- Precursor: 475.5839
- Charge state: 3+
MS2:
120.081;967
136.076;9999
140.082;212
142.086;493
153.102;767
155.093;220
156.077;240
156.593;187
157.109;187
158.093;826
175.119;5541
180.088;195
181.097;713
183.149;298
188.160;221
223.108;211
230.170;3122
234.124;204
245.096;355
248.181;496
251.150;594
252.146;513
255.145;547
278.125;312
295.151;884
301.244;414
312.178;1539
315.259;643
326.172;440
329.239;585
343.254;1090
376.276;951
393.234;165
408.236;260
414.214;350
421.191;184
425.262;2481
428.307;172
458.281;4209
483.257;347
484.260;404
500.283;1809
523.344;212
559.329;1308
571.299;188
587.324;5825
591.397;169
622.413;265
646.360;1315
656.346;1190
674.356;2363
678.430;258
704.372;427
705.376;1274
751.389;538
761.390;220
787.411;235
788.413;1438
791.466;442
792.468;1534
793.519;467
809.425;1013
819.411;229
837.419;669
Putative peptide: (tmt)-LDESYYLHR
ID confidence: 99%
Formula: C62[13C]4H98N15[15N]O19
Calculated mass: 1423.7299 Da
Mass error: +0.0 ppm
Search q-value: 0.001
Precursor neutral mass: 1423.730 Da
Residues the ladder does not order: none
Annotated peaks: 136.076 [imm Y], 156.593 [y2++], 157.109 [y1-H2O+], 158.093 [y1-NH3+], 175.119 [y1+], 230.170 [cleaved tag], 251.150 [int LH], 295.151 [y2-NH3+], 312.178 [y2+], 315.259 [a1+], 343.254 [b1+], 408.236 [y3-NH3+], 414.214 [int YLH], 425.262 [y3+], 458.281 [b2+], 559.329 [a3+], 571.299 [y4-NH3+], 587.324 [b3+], 646.360 [a4+], 656.346 [b4-H2O+], 674.356 [b4+], 751.389 [y5+], 809.425 [a5+], 819.411 [b5-H2O+], 837.419 [b5+]

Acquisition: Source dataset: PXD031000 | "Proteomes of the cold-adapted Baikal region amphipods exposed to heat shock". Recorded for this sample: organism: Eulimnogammarus verrucosus; material: whole body; mixed conditions: heat shock (24.6 °C, 24 h), control 6 °C before and after exposition, pooled reference. The proteins had been digested by trypsin. Analysis was carried out on Q Exactive. Charge deconvolution was applied to those fragments whose charge was readable.